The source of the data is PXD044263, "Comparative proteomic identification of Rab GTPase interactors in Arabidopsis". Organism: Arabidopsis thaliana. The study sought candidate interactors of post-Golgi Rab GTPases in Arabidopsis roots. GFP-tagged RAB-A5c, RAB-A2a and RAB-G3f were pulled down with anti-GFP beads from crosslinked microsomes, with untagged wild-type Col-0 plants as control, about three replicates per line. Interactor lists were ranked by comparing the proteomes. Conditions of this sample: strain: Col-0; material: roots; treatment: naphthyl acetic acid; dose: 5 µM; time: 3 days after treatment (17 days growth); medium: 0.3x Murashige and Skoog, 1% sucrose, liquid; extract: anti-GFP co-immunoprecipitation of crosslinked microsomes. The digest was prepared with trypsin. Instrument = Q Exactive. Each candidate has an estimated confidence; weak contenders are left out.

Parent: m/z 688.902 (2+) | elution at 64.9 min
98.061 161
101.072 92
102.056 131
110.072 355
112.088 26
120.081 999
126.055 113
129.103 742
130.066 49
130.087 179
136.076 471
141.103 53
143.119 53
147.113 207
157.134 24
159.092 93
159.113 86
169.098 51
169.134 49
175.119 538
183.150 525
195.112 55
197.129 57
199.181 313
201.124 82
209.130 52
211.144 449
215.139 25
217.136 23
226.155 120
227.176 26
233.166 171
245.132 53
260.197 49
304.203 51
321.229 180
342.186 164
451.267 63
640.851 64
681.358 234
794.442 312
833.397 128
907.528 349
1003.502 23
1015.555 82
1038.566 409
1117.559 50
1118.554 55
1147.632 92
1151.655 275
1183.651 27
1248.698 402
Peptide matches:
1. KPLMLITEYLR, probability 0.99
Mods: none; Chemical formula: C64H109N15O16S; Backbone bonds with an ion: 8 of 10; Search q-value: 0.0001; Source protein: Serine/threonine-protein kinase VIK (VIK, Q9XI87); Location: 231-241; Species: Arabidopsis thaliana; Measured neutral mass: 1375.789 Da
Assigned peaks:
102.056  imm. E
112.088  imm. R-NH3
136.076  imm. Y
175.119  y1
209.130  b2-NH3
226.155  b2
321.229  b3-H2O
342.186  internal-PLM
451.267  y3
681.358  y5
794.442  y6
907.528  y7
1038.566  y8
1151.655  y9
1248.698  y10